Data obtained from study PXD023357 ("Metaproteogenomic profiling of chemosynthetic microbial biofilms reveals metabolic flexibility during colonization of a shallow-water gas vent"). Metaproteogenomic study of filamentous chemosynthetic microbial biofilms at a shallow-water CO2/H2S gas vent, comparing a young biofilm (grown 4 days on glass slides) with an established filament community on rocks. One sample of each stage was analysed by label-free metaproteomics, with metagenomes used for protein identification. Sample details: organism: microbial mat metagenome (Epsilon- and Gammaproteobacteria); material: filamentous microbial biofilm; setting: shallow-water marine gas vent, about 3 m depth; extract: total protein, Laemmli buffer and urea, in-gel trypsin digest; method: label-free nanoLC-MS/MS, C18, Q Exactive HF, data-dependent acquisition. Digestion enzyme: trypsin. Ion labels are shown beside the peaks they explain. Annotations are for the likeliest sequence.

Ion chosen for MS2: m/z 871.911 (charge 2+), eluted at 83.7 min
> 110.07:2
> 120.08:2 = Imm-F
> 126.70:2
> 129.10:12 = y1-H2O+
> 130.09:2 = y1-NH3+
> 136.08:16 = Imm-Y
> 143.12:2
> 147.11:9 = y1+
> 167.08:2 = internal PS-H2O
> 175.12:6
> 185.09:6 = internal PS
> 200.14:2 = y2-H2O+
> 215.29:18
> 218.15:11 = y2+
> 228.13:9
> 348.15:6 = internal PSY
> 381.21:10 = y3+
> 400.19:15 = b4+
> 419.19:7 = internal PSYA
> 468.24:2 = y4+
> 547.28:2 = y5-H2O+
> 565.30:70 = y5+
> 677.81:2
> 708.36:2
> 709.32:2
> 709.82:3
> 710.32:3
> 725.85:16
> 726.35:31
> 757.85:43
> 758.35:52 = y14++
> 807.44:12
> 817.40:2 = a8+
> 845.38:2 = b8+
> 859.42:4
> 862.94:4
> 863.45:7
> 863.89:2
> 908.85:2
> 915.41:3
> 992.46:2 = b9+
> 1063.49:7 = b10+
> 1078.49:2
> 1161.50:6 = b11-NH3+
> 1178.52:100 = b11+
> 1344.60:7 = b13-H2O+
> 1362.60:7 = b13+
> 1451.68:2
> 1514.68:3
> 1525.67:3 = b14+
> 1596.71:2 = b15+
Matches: {"RAGDIATC(cam)FADPSYAK": "confident, 99%"}
Calculated monoisotopic mass: 1741.8094 Da; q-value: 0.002; Order taken from the database: R1-A2, G3-D4, I5-C8